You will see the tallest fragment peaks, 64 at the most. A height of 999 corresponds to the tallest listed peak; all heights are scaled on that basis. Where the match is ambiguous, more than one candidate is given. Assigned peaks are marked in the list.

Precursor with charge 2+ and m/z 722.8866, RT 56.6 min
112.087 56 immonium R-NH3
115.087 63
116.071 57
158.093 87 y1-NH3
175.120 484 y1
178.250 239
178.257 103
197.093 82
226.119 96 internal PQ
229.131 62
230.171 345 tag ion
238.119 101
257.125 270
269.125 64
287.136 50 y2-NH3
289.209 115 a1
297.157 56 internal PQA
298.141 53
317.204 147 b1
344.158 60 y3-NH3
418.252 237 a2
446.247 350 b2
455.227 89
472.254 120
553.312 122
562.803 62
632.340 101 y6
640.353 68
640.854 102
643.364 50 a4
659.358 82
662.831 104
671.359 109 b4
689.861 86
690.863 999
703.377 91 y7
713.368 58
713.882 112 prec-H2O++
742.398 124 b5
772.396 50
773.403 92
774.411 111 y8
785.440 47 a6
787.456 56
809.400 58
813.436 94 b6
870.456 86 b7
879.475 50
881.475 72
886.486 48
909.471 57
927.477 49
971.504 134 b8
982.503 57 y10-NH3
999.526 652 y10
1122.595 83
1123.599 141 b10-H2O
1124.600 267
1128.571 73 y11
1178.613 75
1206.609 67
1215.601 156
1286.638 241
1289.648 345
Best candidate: (tmt)-SEPQAAGTLGER
How sure: 99%
Modifications: a TMT 6/10/11-plex tag on the N-terminus | Calculated monoisotopic mass: 1443.7521 Da | Precursor mass error: +4.6 ppm | Explained intensity: 46% | Bonds covered: 8 of 11 | Protein: Phage protein (Dhaf_1413, B8FNU4) | Observed mass: 1443.759 Da | Order not shown by the fragments: P3-Q4, L9-E11

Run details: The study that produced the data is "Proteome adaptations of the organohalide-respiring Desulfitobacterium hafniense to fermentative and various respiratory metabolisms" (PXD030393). Sample species: Desulfitobacterium hafniense DCB-2. Experimental condition: strain: DCB-2; material: cells; extract: OFF-Gel peptide fraction; fraction: 02. Digestion was done with trypsin. Spectra from Orbitrap Fusion Lumos, fragmentation method HCD.